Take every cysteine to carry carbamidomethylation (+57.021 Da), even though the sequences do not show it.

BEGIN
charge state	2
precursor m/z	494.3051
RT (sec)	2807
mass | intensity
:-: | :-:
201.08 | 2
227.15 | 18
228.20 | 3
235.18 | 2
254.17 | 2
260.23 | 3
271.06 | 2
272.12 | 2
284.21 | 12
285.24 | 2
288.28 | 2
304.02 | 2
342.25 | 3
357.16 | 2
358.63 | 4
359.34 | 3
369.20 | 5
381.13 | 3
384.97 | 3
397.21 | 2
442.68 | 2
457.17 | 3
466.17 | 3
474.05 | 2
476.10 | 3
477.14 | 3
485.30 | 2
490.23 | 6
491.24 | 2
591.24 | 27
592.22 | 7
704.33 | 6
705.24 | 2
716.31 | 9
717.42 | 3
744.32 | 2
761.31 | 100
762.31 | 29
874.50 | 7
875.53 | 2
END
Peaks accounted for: 288.28: y2, 359.34: y3, 490.23: y4, 591.24: y5, 704.33: y6, 761.31: y7, 874.50: y8, 227.15: b2, 284.21: b3, 397.21: b4, 342.25: y3-NH3, 369.20: a4, 485.30: prec-H2O(2+), 491.24: y4+i, 592.22: y5+i, 705.24: y6+i, 762.31: y7+i, 875.53: y8+i
Match: LIGITMAIR, probability 0.50; else LIGITMALR, probability 0.50
The I/L forms fit the peaks equally well.
Observed mass: 986.596 Da

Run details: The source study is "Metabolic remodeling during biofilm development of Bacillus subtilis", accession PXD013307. organism=Bacillus subtilis subsp. subtilis NCIB 3610 = ATCC 6051 = DSM 10. Sample conditions: strain: NCIB 3610; material: pellicle biofilm cells; time: 32 h. The protease used was trypsin. Ions fragmented via HCD. The fragment scans are low resolution (about ±0.5 m/z).